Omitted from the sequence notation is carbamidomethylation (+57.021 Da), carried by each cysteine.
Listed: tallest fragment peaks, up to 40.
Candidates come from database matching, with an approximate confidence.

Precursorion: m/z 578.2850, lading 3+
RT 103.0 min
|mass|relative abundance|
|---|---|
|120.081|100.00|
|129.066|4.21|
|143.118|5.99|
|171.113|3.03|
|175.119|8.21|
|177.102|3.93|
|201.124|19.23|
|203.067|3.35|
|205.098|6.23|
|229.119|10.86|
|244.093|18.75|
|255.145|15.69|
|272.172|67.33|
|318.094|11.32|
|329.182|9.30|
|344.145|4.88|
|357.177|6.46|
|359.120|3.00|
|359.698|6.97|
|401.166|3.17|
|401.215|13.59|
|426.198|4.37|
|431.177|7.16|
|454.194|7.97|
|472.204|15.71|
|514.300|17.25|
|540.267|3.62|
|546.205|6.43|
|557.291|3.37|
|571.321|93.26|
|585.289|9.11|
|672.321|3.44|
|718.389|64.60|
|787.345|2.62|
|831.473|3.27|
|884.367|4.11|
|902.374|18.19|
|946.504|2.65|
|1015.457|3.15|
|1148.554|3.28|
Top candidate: AGDIDLSDDIFGLEPR
Confidence in the match: 0.99
Molecular formula: C75H117N19O28
Theoretical neutral mass: 1731.8315 Da
Precursor error: +0.9 ppm
Matched intensity: 97%
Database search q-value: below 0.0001
Species: Paracoccus denitrificans
Observed mass: 1731.833 Da
Residues the ladder does not order: A1-G2
Interpreted peaks: 175.12 y1 +R, 272.17 y2 +P, 401.22 y3 +E, 514.30 y4 +L, 571.32 y5 +G, 718.39 y6 +F, 359.70 y6²⁺, 831.47 y7 +I, 946.50 y8 +D, 1148.55 y10 +SD, 129.07 b2 +AG, 244.09 b3 +D, 357.18 b4 +I, 472.20 b5 +D, 585.29 b6 +L, 672.32 b7 +S, 787.35 b8 +D, 902.37 b9 +D, 1015.46 b10 +I, 255.15 y2-NH3, 454.19 b5-H2O, 884.37 b9-H2O, 329.18 a4, 557.29 a6, 143.12 internal GL-CO, 171.11 internal GL, 177.10 internal FG-CO, 201.12 internal LS, 203.07 internal SD, 205.10 internal FG, 229.12 internal DI, 318.09 internal SDD, 344.15 internal DID, 401.17 internal GDID, 431.18 internal DLSD, 120.08 Imm-F

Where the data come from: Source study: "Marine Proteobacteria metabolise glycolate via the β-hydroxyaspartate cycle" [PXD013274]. Biological source: Paracoccus denitrificans PD1222. Sample details: strain: PD1222; material: cells; time: mid-exponential phase; extract: SDS lysate, tryptic peptides (SP3). Proteins were subjected to digestion with trypsin. For these measurements the instrument was Q Exactive.